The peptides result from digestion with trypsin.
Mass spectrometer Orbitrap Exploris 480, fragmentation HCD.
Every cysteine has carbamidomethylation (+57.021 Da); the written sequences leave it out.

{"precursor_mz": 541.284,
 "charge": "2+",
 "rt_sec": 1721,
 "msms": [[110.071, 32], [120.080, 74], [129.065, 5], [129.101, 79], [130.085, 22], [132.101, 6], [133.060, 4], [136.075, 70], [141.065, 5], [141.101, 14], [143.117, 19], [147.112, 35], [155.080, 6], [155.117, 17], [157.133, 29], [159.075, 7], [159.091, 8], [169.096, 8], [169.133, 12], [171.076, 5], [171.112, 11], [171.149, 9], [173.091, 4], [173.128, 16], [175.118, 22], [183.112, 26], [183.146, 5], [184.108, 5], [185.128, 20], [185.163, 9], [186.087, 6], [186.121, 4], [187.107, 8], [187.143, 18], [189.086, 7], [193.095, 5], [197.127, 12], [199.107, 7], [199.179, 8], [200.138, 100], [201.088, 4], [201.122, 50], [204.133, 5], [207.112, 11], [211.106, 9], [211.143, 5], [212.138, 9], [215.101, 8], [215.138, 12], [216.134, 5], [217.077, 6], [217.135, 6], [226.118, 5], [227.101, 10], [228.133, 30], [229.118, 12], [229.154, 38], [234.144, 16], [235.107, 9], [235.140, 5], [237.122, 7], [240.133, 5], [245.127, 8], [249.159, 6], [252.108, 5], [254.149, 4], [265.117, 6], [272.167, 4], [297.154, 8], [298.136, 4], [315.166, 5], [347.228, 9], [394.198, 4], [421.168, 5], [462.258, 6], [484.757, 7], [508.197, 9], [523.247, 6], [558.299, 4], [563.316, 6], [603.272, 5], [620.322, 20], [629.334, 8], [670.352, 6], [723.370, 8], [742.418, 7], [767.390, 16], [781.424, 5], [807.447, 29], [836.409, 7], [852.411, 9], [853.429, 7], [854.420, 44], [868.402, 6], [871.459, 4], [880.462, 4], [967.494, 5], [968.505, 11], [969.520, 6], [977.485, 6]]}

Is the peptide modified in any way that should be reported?
No, none to report.

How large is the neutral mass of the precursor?
1080.553 Da, from (m/z − 1.00728) × 2.

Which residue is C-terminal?
Residue: lysine (K).

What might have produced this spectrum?
NLSFGTDISK, 90%

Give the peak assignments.
y1 at 147.112, y2 at 234.144, y3 at 347.228, y4 at 462.258, y6 at 620.322, y7 at 767.390, y8 at 854.420, y9 at 967.494, b2 at 228.133, b3 at 315.166, y1-H2O at 129.101, y1-NH3 at 130.085, y2-H2O at 216.134, y8-H2O at 836.409, b2-NH3 at 211.106, b3-H2O at 297.154, b3-NH3 at 298.136, b6-NH3 at 603.272, a2 at 200.138, int. FGTD at 421.168, F immonium at 120.080